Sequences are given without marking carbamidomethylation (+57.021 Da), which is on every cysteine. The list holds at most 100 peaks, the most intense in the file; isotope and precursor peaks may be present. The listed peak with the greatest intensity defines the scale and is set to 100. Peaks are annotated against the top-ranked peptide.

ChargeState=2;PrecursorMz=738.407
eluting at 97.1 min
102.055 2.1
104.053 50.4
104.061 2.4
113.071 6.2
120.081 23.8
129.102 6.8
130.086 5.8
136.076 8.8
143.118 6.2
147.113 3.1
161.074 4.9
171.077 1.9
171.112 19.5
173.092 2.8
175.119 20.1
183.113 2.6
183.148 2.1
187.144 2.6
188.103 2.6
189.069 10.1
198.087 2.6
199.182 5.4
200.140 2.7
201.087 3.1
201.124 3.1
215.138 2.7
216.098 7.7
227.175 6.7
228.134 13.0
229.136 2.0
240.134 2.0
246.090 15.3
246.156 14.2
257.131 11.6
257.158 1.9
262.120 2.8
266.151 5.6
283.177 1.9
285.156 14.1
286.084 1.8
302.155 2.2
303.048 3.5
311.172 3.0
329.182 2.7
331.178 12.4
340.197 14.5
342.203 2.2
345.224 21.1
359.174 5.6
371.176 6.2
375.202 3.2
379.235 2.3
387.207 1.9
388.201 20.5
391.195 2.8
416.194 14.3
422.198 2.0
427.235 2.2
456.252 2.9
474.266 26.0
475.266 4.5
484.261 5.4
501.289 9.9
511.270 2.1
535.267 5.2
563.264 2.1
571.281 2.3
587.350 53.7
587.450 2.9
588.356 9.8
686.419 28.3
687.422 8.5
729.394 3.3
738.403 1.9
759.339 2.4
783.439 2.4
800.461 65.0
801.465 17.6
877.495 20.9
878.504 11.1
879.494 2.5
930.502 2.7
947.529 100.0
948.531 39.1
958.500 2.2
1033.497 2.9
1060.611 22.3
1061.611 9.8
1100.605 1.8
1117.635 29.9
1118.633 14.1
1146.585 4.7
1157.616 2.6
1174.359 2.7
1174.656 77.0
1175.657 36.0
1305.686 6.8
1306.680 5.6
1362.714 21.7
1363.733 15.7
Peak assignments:
175.119	y1
246.156	y2
345.224	y3
474.266	y4
587.350	y5
686.419	y6
800.461	y7
947.529	y8
1060.611	y9
1117.635	y10
1174.656	y11
1305.686	y12
1362.714	y13
171.112	b2
302.155	b3
359.174	b4
416.194	b5
456.252	y4-H2O
783.439	y7-NH3
930.502	y8-NH3
1100.605	y10-NH3
511.270	b6-H2O
143.118	a2
331.178	a4
388.201	a5
729.394	precursor-H2O 2+
738.403	precursor 2+
161.074	GM-CO internal
189.069	GM internal
228.134	GGL internal
246.090	GMG internal
262.120	FN internal
342.203	VLE internal
375.202	LFN internal
102.055	imm. E
104.053	imm. M
120.081	imm. F
229.136	GGL internal iso1
475.266	y4 iso1
588.356	y5 iso1
687.422	y6 iso1
801.465	y7 iso1
948.531	y8 iso1
1061.611	y9 iso1
1118.633	y10 iso1
1175.657	y11 iso1
1306.680	y12 iso1
Call: IGMGGLFNVLEVAR, secure
Elemental formula: C66H110N18O18S
Calculated monoisotopic mass: 1474.7966 Da
Share of listed intensity explained: 77%
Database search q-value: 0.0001
Observed mass: 1474.799 Da
Order not fixed by the main ion series: none

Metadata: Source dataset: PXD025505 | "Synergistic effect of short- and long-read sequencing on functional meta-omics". Proteins were proteolysed with trypsin. Instrument used: Q Exactive HF.